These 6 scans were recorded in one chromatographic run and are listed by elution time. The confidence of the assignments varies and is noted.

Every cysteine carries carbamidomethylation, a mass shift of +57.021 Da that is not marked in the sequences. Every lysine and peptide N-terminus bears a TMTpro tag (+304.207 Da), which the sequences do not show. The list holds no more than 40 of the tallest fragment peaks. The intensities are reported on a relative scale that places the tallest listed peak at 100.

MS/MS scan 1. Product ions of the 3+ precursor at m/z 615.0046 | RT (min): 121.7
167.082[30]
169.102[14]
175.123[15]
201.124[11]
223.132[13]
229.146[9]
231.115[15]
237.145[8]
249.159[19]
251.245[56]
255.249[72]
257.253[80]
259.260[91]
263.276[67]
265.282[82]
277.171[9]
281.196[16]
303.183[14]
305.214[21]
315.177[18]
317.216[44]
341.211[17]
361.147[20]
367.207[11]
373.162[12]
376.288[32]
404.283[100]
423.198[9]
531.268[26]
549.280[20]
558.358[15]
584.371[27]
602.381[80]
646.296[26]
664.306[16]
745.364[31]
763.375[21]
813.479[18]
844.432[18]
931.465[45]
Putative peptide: VPTPNVSVVD(-h2o)LTCR
Certainty: 0.40
Lower-ranked matches: VPTPNVSVVDLT(-h2o)CR, probability 0.30; VPTPNVS(-h2o)VVDLTCR, probability 0.10
Explained peaks (top candidate):
167.082[30] (unknown)
169.102[14] (unknown)
175.123[15] (unknown)
201.124[11] (unknown)
223.132[13] (unknown)
229.146[9] (unknown)
231.115[15] (unknown)
237.145[8] (unknown)
249.159[19] (unknown)
251.245[56] (unknown)
255.249[72] (unknown)
257.253[80] (unknown)
259.260[91] (unknown)
263.276[67] (unknown)
265.282[82] (unknown)
277.171[9] (unknown)
281.196[16] (unknown)
303.183[14] (unknown)
305.214[21] (intact tag)
315.177[18] (unknown)
317.216[44] (unknown)
341.211[17] (unknown)
361.147[20] (unknown)
367.207[11] (unknown)
373.162[12] (unknown)
376.288[32] (a1+)
404.283[100] (b1+)
423.198[9] (unknown)
531.268[26] (y4-H2O+)
549.280[20] (y4+)
558.358[15] (unknown)
584.371[27] (b3-H2O+)
602.381[80] (b3+)
646.296[26] (y5+)
664.306[16] (unknown)
745.364[31] (y6+)
763.375[21] (unknown)
813.479[18] (b5+)
844.432[18] (y7+)
931.465[45] (y8+)

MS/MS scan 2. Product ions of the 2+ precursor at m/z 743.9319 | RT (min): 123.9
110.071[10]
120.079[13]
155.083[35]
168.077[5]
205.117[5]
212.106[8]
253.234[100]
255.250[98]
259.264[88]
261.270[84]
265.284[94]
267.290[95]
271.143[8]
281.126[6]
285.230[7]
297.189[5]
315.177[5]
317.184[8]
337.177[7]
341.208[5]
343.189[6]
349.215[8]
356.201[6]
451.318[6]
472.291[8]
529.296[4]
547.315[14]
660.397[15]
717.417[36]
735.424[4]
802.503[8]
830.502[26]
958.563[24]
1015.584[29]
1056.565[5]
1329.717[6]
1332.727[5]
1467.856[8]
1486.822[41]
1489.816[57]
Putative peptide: GGQIGLQGPGLSV
Certainty: 0.99
Lower-ranked matches: nothing close
Calculated mass: 1485.8476 Da
Specificity: one end was not made by the enzyme
Explained peaks:
110.071[10] (unknown)
120.079[13] (unknown)
155.083[35] (unknown)
168.077[5] (unknown)
205.117[5] (y2+)
212.106[8] (unknown)
253.234[100] (unknown)
255.250[98] (unknown)
259.264[88] (unknown)
261.270[84] (unknown)
265.284[94] (unknown)
267.290[95] (unknown)
271.143[8] (unknown)
281.126[6] (unknown)
285.230[7] (unknown)
297.189[5] (unknown)
315.177[5] (unknown)
317.184[8] (unknown)
337.177[7] (unknown)
341.208[5] (unknown)
343.189[6] (unknown)
349.215[8] (unknown)
356.201[6] (unknown)
451.318[6] (unknown)
472.291[8] (unknown)
529.296[4] (y6+)
547.315[14] (b3+)
660.397[15] (b4+)
717.417[36] (b5+)
735.424[4] (parent-NH3++)
802.503[8] (a6+)
830.502[26] (b6+)
958.563[24] (b7+)
1015.584[29] (b8+)
1056.565[5] (unknown)
1329.717[6] (unknown)
1332.727[5] (unknown)
1467.856[8] (unknown)
1486.822[41] (unknown)
1489.816[57] (unknown)

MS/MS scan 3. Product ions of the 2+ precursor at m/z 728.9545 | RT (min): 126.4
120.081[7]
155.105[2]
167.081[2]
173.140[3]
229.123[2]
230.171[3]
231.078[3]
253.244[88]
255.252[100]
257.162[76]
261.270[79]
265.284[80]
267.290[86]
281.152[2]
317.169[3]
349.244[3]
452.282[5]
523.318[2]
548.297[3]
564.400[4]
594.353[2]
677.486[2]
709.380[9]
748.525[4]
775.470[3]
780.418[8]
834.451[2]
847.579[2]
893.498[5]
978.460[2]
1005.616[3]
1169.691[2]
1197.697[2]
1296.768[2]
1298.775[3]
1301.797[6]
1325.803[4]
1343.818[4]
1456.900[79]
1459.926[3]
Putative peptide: FAADAIKL
Certainty: 0.90
Lower-ranked matches: nothing close
Calculated mass: 1455.8946 Da
Specificity: one end was not made by the enzyme
Explained peaks:
120.081[7] (F immonium)
155.105[2] (unknown)
167.081[2] (unknown)
173.140[3] (unknown)
229.123[2] (unknown)
230.171[3] (unknown)
231.078[3] (unknown)
253.244[88] (unknown)
255.252[100] (unknown)
257.162[76] (unknown)
261.270[79] (unknown)
265.284[80] (unknown)
267.290[86] (unknown)
281.152[2] (unknown)
317.169[3] (unknown)
349.244[3] (unknown)
452.282[5] (b1+)
523.318[2] (b2+)
548.297[3] (unknown)
564.400[4] (y2+)
594.353[2] (b3+)
677.486[2] (y3+)
709.380[9] (b4+)
748.525[4] (y4+)
775.470[3] (unknown)
780.418[8] (b5+)
834.451[2] (unknown)
847.579[2] (unknown)
893.498[5] (b6+)
978.460[2] (unknown)
1005.616[3] (y7+)
1169.691[2] (unknown)
1197.697[2] (unknown)
1296.768[2] (unknown)
1298.775[3] (unknown)
1301.797[6] (unknown)
1325.803[4] (b7+)
1343.818[4] (unknown)
1456.900[79] (parent+)
1459.926[3] (unknown)

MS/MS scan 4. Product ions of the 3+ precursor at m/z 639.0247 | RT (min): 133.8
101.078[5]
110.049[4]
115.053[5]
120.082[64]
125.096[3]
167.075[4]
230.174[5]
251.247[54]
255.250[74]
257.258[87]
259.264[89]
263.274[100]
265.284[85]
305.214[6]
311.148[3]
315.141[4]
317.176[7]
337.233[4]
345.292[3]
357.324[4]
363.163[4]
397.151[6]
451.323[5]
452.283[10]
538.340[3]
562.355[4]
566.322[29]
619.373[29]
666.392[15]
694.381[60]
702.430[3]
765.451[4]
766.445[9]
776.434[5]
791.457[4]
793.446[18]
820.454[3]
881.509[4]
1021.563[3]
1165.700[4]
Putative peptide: FNQVLDQFGE(-h2o)K
Certainty: 0.90
Lower-ranked matches: nothing close
Calculated mass: 1914.0496 Da
Explained peaks:
101.078[5] (unknown)
110.049[4] (unknown)
115.053[5] (unknown)
120.082[64] (F immonium)
125.096[3] (unknown)
167.075[4] (unknown)
230.174[5] (unknown)
251.247[54] (unknown)
255.250[74] (unknown)
257.258[87] (unknown)
259.264[89] (unknown)
263.274[100] (unknown)
265.284[85] (unknown)
305.214[6] (intact tag)
311.148[3] (unknown)
315.141[4] (unknown)
317.176[7] (unknown)
337.233[4] (unknown)
345.292[3] (unknown)
357.324[4] (unknown)
363.163[4] (unknown)
397.151[6] (unknown)
451.323[5] (y1+)
452.283[10] (b1+)
538.340[3] (a2+)
562.355[4] (y2+)
566.322[29] (b2+)
619.373[29] (y3+)
666.392[15] (a3+)
694.381[60] (b3+)
702.430[3] (unknown)
765.451[4] (unknown)
766.445[9] (y4+)
776.434[5] (b4-NH3+)
791.457[4] (unknown)
793.446[18] (b4+)
820.454[3] (unknown)
881.509[4] (unknown)
1021.563[3] (b6+)
1165.700[4] (unknown)

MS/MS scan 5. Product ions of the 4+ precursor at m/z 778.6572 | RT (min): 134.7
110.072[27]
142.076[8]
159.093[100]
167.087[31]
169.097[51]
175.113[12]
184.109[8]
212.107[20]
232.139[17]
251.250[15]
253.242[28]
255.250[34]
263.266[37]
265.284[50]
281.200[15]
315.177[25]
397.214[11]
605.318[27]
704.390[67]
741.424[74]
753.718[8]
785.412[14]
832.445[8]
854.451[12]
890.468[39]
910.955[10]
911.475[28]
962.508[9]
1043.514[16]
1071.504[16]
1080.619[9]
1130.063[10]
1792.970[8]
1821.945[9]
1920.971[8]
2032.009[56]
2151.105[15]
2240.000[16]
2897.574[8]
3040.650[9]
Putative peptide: ENGVWAPNLHFHNPNPEIPALLDGR
Certainty: 0.90
Lower-ranked matches: nothing close
Calculated mass: 3110.6011 Da
Specificity: one end was not made by the enzyme
Explained peaks:
110.072[27] (H immonium)
142.076[8] (unknown)
159.093[100] (W immonium)
167.087[31] (unknown)
169.097[51] (internal-AP)
175.113[12] (unknown)
184.109[8] (unknown)
212.107[20] (unknown)
232.139[17] (y2+)
251.250[15] (unknown)
253.242[28] (unknown)
255.250[34] (unknown)
263.266[37] (unknown)
265.284[50] (unknown)
281.200[15] (unknown)
315.177[25] (unknown)
397.214[11] (unknown)
605.318[27] (b3+)
704.390[67] (b4+)
741.424[74] (y7+)
753.718[8] (unknown)
785.412[14] (b11++)
832.445[8] (unknown)
854.451[12] (unknown)
890.468[39] (b5+)
910.955[10] (b13++)
911.475[28] (unknown)
962.508[9] (unknown)
1043.514[16] (unknown)
1071.504[16] (unknown)
1080.619[9] (y10+)
1130.063[10] (unknown)
1792.970[8] (unknown)
1821.945[9] (unknown)
1920.971[8] (unknown)
2032.009[56] (b15+)
2151.105[15] (y19+)
2240.000[16] (unknown)
2897.574[8] (unknown)
3040.650[9] (unknown)

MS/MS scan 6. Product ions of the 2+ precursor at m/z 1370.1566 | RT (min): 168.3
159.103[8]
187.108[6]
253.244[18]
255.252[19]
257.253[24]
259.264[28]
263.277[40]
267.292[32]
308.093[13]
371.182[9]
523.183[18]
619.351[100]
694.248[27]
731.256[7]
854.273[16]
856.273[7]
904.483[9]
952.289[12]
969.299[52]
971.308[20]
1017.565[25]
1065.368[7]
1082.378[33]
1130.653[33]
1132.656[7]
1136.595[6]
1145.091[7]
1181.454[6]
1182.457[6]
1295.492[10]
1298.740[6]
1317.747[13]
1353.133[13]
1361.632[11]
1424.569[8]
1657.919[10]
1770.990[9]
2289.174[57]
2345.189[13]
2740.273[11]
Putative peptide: GAWPSTLLSVQNVIDCGNAGSCE
Certainty: 0.99
Lower-ranked matches: nothing close
Calculated mass: 2738.2965 Da
Species: Cricetulus griseus
Specificity: one end was not made by the enzyme
Explained peaks:
159.103[8] (unknown)
187.108[6] (internal-SV)
253.244[18] (unknown)
255.252[19] (unknown)
257.253[24] (unknown)
259.264[28] (unknown)
263.277[40] (unknown)
267.292[32] (unknown)
308.093[13] (y2+)
371.182[9] (unknown)
523.183[18] (y5+)
619.351[100] (b3+)
694.248[27] (y7+)
731.256[7] (unknown)
854.273[16] (y8+)
856.273[7] (unknown)
904.483[9] (b6+)
952.289[12] (y9-NH3+)
969.299[52] (y9+)
971.308[20] (unknown)
1017.565[25] (b7+)
1065.368[7] (y10-NH3+)
1082.378[33] (y10+)
1130.653[33] (b8+)
1132.656[7] (unknown)
1136.595[6] (unknown)
1145.091[7] (unknown)
1181.454[6] (y11+)
1182.457[6] (y11+ isotope)
1295.492[10] (y12+)
1298.740[6] (b10-H2O+)
1317.747[13] (unknown)
1353.133[13] (unknown)
1361.632[11] (parent-NH3++)
1424.569[8] (unknown)
1657.919[10] (b13+)
1770.990[9] (b14+)
2289.174[57] (unknown)
2345.189[13] (b20+)
2740.273[11] (unknown)

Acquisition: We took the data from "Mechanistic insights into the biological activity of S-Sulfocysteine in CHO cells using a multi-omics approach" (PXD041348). The sample derives from Cricetulus griseus. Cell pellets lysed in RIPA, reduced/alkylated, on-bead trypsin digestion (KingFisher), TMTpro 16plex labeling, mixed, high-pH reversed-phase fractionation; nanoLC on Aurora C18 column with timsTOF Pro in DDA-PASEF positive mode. Sample conditions: run type: fraction series; strain: CHO-K1 GS; material: cells; extract: tryptic peptides, high pH reversed-phase fraction; fraction: fraction 3. Protease for the digest: trypsin. Acquisition was done on timsTOF Pro.